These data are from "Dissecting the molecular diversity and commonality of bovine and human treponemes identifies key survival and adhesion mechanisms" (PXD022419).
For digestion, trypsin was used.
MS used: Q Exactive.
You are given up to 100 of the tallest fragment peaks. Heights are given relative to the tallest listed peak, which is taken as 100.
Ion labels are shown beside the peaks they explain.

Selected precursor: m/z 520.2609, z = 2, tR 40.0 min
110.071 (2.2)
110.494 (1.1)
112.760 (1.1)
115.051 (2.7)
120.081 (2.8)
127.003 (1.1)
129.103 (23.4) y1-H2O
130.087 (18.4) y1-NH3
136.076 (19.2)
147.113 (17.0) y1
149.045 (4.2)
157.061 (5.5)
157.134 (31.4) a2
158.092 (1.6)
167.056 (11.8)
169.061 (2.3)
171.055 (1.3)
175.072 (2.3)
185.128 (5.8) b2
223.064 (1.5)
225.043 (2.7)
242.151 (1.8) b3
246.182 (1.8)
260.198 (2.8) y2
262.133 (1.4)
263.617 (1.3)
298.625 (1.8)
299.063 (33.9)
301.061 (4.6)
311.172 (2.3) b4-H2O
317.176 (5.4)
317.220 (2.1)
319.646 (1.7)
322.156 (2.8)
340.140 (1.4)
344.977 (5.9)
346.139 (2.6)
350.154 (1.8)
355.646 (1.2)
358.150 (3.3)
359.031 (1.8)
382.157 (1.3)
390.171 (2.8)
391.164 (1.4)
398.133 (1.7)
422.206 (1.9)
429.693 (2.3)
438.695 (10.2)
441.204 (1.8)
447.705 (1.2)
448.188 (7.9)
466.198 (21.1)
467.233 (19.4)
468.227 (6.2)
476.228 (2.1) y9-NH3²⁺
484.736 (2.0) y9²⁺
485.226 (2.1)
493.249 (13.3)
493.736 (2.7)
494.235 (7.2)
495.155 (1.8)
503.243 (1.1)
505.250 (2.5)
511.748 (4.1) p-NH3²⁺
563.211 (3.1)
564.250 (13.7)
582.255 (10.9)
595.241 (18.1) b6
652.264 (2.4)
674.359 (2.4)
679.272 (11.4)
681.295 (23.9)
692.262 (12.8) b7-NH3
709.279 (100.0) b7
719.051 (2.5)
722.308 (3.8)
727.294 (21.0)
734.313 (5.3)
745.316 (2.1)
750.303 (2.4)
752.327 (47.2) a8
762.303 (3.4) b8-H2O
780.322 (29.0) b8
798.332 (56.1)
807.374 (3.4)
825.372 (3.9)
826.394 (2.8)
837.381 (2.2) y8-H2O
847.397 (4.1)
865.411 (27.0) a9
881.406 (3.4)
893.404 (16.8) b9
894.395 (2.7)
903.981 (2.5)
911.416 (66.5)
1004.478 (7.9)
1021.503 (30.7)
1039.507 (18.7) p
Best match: AIGSLDNALK with a calcium ion in place of two protons (+37.947 Da) (unlocalised)
Posterior probability: 0.90
Protein: Flagellin (flaB, A0A0B7GXE1)
Measured neutral mass: 1038.507 Da